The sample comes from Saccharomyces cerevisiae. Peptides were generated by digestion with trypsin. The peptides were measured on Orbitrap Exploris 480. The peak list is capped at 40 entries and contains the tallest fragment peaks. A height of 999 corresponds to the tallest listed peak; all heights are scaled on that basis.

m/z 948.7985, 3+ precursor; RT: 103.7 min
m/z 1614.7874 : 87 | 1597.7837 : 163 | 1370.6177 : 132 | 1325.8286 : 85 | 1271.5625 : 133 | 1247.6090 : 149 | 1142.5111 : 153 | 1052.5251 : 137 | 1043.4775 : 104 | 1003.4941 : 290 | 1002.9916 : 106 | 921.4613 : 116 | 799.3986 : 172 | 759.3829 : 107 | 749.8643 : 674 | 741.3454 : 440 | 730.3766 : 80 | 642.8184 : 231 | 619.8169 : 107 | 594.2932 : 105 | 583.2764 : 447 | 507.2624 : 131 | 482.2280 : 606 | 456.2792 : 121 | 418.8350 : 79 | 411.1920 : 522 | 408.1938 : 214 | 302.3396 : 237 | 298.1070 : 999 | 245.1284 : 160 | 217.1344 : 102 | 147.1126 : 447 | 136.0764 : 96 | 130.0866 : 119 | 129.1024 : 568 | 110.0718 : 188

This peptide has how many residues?
Peptide length = 26 residues.

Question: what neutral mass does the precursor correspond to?
2843.374 Da = 3 × (m/z − 1.00728).

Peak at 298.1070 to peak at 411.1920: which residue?
Gap of 113.0850 observed, consistent with residue mass 113.0841 for leucine or isoleucine (L/I).

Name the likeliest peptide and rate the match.
KVDISTDMLGSHVDVPFYVSATALC[Trioxidation]K
How sure: probable, 90%
Also possible: none

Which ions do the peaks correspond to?
immonium H (110.0718); y1-H2O (129.1024); y1-NH3 (130.0866); immonium Y (136.0764); y1 (147.1126); internal PF-CO (217.1344); internal PF (245.1284); y2 (298.1070); internal PFY (408.1938); y3 (411.1920); b4 (456.2792); y4 (482.2280); internal VPFY (507.2624); y5 (583.2764); internal PFYVS (594.2932); b12++ (642.8184); y7 (741.3454); b14++ (749.8643); b7 (759.3829); b15++ (799.3986); b17++ (921.4613); b18++ (1002.9916); b19++ (1052.5251); y11 (1247.6090); b15 (1597.7837)